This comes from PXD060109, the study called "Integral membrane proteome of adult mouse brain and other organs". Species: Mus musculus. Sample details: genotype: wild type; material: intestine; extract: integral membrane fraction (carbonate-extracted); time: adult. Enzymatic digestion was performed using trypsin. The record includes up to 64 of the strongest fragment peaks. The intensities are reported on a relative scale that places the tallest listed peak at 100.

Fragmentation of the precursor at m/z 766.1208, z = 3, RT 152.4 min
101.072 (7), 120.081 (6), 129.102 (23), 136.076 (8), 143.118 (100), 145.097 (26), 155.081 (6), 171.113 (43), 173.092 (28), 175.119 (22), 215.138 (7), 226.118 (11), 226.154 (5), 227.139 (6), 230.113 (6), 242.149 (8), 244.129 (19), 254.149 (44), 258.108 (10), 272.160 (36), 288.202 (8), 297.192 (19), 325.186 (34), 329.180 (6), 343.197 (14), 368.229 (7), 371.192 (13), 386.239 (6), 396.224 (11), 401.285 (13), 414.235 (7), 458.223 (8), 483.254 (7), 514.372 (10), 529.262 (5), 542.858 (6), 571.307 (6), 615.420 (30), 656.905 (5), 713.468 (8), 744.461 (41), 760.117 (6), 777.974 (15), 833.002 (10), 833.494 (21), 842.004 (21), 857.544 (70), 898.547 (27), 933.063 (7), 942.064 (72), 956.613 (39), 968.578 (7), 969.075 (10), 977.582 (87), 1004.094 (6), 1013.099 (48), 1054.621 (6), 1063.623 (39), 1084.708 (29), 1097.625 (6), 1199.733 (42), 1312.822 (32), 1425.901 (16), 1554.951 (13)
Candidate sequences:
1. GLTAASLQELLDKVLETLLLR	high, 99%
Theoretical neutral mass: 2295.3413 Da | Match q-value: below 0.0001 | Protein match: Lipid transferase CIDEB (Cideb, O70303) | Residues: 50-70 | Organism: Mus musculus | Residues whose order the peaks leave open: G1-L2
Fragment ions:
- 143.118: a2
- 977.582: y17^2
- 942.064: y16^2
- 857.544: y7
- 1013.099: y18^2
- 254.149: b3-H2O
- 171.113: b2
- 1199.733: y10
- 744.461: y6
- 956.613: y8
- 1063.623: y19^2
- 272.160: b3
- 325.186: b4-H2O
- 1312.822: y11
- 615.420: y5
- 1084.708: y9
- 173.092: int(TA)
- 898.547: y15^2
- 145.097: int(TA-CO)
- 175.119: y1
- 842.004: y14^2
- 833.494: y14-NH3^2
- 244.129: int(DK)
- 1425.901: y12
- 777.974: y13^2
- 343.197: b4
- 1554.951: y13
- 401.285: y3
- 371.192: int(LQE)
- 396.224: b5-H2O
- 514.372: y4
- 969.075: y17-NH3^2
- 258.108: int(QE)
- 833.002: y14-H2O^2
- 458.223: int(SLQE)
- 288.202: y2
- 242.149: int(LQ)
- 414.235: b5
- 101.072: Q immonium
- 968.578: y17-H2O^2
- 215.138: int(LT)
- 483.254: b6-H2O
- 933.063: y16-H2O^2
- 1097.625: b11
- 329.180: int(SLQ)
- 1004.094: y18-H2O^2
- 155.081: int(TA-H2O)
- 542.858: y9^2
- 230.113: int(AAS)
- 760.117: p-H2O^3
- 1054.621: y19-H2O^2
- 386.239: a5